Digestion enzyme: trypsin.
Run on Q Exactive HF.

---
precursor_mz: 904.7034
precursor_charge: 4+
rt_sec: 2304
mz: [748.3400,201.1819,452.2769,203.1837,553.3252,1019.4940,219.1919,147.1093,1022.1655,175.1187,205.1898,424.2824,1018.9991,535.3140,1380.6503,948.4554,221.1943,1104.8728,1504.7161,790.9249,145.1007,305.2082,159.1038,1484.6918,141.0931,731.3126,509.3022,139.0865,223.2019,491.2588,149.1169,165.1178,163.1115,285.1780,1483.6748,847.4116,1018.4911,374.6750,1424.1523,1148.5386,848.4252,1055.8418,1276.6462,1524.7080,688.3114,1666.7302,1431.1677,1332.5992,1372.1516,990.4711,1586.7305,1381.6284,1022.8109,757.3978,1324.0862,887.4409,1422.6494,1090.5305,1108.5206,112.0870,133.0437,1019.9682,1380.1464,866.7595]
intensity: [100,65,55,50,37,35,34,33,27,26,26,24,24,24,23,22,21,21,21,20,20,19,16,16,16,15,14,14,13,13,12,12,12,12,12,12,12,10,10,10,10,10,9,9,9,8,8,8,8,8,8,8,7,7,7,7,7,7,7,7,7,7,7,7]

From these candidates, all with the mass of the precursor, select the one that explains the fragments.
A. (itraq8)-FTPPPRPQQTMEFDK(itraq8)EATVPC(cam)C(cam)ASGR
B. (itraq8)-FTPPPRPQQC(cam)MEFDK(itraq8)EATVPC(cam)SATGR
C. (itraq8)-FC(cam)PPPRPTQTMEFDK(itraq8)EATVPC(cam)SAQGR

(itraq8)-FTPPPRPQQC(cam)MEFDK(itraq8)EATVPC(cam)SATGR, listed as B.

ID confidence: near certain, 99%
Peak identities: 175.1187 -> y1; 491.2588 -> y5; 748.3400 -> y7; 374.6750 -> y7^2+; 847.4116 -> y8; 948.4554 -> y9; 1019.4940 -> y10; 1148.5386 -> y11; 790.9249 -> y12^2+; 848.4252 -> y13^2+; 452.2769 -> b1; 553.3252 -> b2; 757.3978 -> b10^2+; 887.4409 -> b12^2+; 1018.4911 -> b14^2+; 731.3126 -> y7-NH3; 535.3140 -> b2-H2O; 424.2824 -> a1; 112.0870 -> immonium R-NH3; 133.0437 -> immonium C(cam); 1018.9991 -> b14^2+ isotope